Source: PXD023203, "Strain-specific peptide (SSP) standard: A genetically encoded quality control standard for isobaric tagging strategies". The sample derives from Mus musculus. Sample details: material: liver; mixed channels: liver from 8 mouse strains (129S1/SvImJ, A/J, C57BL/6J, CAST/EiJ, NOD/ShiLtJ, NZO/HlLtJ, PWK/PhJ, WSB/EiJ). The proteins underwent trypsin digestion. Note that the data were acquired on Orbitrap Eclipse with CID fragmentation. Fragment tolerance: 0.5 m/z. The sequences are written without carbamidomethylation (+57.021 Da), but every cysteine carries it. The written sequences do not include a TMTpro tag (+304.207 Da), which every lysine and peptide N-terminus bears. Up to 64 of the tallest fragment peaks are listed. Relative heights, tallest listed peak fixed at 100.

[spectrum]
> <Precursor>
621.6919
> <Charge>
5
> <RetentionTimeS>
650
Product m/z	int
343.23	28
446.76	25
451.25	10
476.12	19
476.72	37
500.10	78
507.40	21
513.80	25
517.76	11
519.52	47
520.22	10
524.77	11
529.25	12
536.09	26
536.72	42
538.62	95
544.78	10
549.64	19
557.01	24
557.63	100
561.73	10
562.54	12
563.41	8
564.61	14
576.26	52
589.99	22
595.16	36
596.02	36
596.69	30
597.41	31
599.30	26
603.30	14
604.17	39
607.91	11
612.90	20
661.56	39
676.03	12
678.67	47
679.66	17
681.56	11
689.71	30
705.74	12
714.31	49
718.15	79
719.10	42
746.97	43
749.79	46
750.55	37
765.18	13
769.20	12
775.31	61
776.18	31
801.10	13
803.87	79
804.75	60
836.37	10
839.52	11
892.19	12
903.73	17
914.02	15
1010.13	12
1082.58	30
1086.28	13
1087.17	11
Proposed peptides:
  AGDQHGGGGGGGSGAAGGGGGENYDDPHK [99%]
Modifications: only the fixed ones
Formula: C114[13C]14H192N38[15N]4O48
Monoisotopic mass: 3103.4225 Da
Error: +0.2 ppm
Share of listed intensity explained: 16%
Bond coverage: 8 of 28
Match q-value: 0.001
Source protein: Heterogeneous nuclear ribonucleoprotein L (Hnrnpl, Q8R081)
Location: 66-94
Peptide ends: one end was not made by the enzyme
Order not shown by the fragments: A1-S13, E22-D26, P27-H28
Assignments: {"y3^2": 343.23, "y1": 451.25, "a3": 520.22, "y8^2": 661.56, "b14^2": 678.67, "b15^2": 714.31, "y11^2": 746.97, "b16^2": 749.79, "y14^2": 839.52, "y16^2": 903.73}